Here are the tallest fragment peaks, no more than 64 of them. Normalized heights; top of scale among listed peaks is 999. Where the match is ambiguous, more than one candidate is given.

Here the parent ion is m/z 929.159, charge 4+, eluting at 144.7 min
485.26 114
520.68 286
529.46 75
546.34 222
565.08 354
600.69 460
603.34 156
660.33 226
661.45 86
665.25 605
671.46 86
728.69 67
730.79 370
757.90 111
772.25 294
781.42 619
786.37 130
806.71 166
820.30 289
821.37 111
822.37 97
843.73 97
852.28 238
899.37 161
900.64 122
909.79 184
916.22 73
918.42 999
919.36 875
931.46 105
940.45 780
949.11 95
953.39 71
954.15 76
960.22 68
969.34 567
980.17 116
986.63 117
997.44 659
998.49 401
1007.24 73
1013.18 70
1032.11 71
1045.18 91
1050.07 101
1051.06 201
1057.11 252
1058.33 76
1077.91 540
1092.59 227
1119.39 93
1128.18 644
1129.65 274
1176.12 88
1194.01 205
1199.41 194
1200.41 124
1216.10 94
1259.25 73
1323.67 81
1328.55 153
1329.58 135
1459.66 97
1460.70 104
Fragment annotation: {"546.34": "y4", "603.34": "y5 +G", "660.33": "y6 +G", "820.30": "y7 +C[Carbamidomethyl]", "949.11": "y8 +E", "1050.07": "y9 +T", "918.42": "y17 2+", "997.44": "y19 2+ +GT", "1128.18": "y21 2+ +TC[Carbamidomethyl]", "671.46": "b4", "786.37": "b5 +D", "899.37": "b6 +L", "986.63": "b7 +S", "529.46": "b8 2+ +A", "1199.41": "b10 +AA", "1328.55": "b11 +E", "1459.66": "b12 +M", "940.45": "b16 2+", "1259.25": "b23-H2O 2+", "1323.67": "b24-H2O 2+", "969.34": "y18 2+ or b7-NH3", "661.45": "y6 13C", "821.37": "y7 13C", "1200.41": "b10 13C", "1329.58": "b11 13C", "1460.70": "b12 13C"}
Match: [TMT6plex]-LQSLDLSAAAEMTC[Carbamidomethyl]GTPPGASC[Carbamidomethyl]SETEC[Carbamidomethyl]GGPNC[Carbamidomethyl]R
Conf.: 0.99
PTMs: a TMT 6/10/11-plex tag on the N-terminus, carbamidomethylation on C14, carbamidomethylation on C22, carbamidomethylation on C27 and carbamidomethylation on C32; Elemental formula: C144[13C]4H242N43[15N]O57S5; Calculated mass: 3712.6099 Da; Intensity explained: 44%; Bonds covered: 16 of 32; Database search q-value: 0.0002; Protein's organism: Homo sapiens; Measured neutral mass: 3712.607 Da; Stretches of unproven order: L1-L4, T13-C14, G15-T16, P17-E24, P30-R33

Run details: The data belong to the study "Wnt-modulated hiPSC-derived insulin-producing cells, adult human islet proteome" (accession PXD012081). The specimen is from Homo sapiens. Sample details: run type: fraction series; material: hiPSC-derived pancreatic endocrine cells and adult pancreatic islets (mixed in TMT pool); extract: basic pH reversed-phase peptide fraction. The proteins had been digested by trypsin. Instrument and fragmentation method: Orbitrap Fusion, CID. Expect fragment mass errors of up to 0.5 m/z.